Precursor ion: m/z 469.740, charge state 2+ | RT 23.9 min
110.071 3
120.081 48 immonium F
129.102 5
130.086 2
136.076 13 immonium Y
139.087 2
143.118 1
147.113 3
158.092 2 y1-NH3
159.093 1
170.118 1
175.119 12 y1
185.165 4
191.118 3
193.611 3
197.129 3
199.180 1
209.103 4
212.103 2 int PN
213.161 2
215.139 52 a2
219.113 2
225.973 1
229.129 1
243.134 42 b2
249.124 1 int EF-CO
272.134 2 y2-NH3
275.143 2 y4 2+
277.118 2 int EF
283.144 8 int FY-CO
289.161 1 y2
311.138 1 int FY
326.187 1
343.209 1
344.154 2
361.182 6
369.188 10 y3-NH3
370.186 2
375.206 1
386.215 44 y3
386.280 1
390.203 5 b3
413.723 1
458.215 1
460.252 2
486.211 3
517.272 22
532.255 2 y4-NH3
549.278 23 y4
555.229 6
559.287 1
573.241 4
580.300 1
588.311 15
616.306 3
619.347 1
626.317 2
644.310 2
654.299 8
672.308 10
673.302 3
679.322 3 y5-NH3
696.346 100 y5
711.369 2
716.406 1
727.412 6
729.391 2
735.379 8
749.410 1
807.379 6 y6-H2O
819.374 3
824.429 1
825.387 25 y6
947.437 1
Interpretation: LEFYPNR [0.99]
PTMs: none | Molecular formula: C44H63N11O12 | Theoretical neutral mass: 937.4658 Da | Explained intensity: 70% | Bond coverage: 6 of 6 | Stretches of unproven order: none

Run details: Sample from Scophthalmus maximus. The digest was prepared with trypsin. Fragmentation was carried out by HCD, with Q Exactive HF as the instrument.